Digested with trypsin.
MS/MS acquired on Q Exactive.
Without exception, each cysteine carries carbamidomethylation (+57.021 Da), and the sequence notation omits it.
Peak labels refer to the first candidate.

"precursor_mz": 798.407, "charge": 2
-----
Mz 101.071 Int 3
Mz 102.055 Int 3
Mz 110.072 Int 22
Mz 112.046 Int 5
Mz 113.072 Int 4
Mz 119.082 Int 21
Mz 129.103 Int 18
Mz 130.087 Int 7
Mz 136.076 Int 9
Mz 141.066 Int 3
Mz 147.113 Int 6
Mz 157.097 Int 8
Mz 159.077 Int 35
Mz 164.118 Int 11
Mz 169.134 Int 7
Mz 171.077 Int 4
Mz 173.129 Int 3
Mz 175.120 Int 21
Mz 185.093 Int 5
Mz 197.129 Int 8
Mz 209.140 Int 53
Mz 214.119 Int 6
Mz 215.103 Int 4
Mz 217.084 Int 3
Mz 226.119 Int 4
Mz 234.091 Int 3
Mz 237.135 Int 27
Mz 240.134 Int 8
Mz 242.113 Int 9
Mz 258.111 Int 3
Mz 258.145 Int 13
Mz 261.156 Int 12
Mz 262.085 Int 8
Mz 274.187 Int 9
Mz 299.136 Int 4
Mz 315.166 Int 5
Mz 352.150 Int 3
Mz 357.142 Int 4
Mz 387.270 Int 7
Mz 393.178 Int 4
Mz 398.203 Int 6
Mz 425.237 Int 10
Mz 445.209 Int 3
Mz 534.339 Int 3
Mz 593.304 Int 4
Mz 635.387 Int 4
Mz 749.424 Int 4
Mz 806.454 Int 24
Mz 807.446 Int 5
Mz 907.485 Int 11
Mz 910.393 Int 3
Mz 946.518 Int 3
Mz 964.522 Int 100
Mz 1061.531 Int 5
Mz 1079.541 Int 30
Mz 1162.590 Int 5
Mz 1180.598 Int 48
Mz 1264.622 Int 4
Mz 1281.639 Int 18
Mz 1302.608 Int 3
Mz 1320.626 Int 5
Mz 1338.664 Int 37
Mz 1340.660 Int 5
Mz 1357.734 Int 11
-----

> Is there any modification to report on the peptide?
The answer is no.

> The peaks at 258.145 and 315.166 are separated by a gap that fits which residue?
With a residue mass of 57.021, glycine (G) matches the gap of 57.021.

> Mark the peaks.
[(175.120, "y(1)"), (274.187, "y(2)"), (387.270, "y(3)"), (534.339, "y(4)"), (635.387, "y(5)"), (749.424, "y(6)"), (806.454, "y(7)"), (964.522, "y(9)"), (1079.541, "y(10)"), (1180.598, "y(11)"), (1281.639, "y(12)"), (1338.664, "y(13)"), (159.077, "b(2)"), (258.145, "b(3)"), (315.166, "b(4)"), (946.518, "y(9)-H2O"), (1061.531, "y(10)-H2O"), (1162.590, "y(11)-H2O"), (1264.622, "y(12)-NH3"), (141.066, "b(2)-H2O"), (240.134, "b(3)-H2O"), (398.203, "b(5)-H2O"), (129.103, "GV-CO internal"), (157.097, "GV internal"), (214.119, "GVG internal"), (217.084, "TD internal")]

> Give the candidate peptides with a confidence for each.
TGVGTTDGTGNTFIVR - confident

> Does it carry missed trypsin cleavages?
None were missed.